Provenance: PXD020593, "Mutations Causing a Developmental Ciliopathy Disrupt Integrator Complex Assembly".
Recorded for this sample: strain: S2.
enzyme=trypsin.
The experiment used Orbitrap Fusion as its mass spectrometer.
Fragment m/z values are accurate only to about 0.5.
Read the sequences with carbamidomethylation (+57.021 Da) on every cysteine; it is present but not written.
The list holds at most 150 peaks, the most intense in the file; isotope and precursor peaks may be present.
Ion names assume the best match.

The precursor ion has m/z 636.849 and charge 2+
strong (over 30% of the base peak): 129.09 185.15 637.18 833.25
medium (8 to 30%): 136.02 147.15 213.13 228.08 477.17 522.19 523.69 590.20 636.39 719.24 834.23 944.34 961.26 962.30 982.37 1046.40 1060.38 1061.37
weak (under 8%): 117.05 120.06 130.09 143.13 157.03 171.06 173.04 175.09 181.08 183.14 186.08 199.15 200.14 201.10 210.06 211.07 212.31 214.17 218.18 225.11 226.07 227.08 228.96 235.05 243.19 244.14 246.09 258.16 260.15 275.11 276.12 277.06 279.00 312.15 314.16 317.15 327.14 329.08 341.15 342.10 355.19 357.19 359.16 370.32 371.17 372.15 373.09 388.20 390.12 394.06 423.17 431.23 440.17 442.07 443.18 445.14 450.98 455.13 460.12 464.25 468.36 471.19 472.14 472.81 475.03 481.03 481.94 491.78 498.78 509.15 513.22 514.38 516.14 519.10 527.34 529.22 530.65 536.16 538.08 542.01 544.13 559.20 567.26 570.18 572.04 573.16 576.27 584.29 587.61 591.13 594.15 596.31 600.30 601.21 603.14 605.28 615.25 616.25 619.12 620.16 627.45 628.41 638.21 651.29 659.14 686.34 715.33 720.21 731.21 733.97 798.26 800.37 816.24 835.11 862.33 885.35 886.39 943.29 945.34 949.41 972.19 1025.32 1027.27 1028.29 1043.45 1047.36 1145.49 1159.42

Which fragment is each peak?
175.09: y(1), 276.12: y(2), 390.12: y(3), 477.17: y(4), 590.20: y(5), 719.24: y(6), 833.25: y(7), 961.26: y(8), 1060.38: y(9), 530.65: y(9)^2, 1159.42: y(10), 213.13: b(2), 312.15: b(3), 440.17: b(4), 157.03: y(1)-18, 460.12: y(4)-17, 573.16: y(5)-17, 816.24: y(7)-17, 944.34: y(8)-17, 1043.45: y(9)-17, 423.17: b(4)-17, 536.16: b(5)-18, 185.15: a(2), 591.13: y(5)+i, 720.21: y(6)+i, 834.23: y(7)+i, 945.34: y(8)-17+i, 962.30: y(8)+i, 1061.37: y(9)+i

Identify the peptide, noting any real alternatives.
LVVQNELSNTR
Chance of being right: 0.99

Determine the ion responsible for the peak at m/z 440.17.
The ion b(4) accounts for m/z 440.17: the first 4 residues (LVVQ), charge 1+.

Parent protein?
Integrator complex subunit 1 (IntS1, Q9W1C5, Drosophila melanogaster), residues 421 to 431.

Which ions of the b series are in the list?
b2, b3 and b4.

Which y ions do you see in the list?
y1, y2, y3, y4, y5, y6, y7, y8, y9 and y10.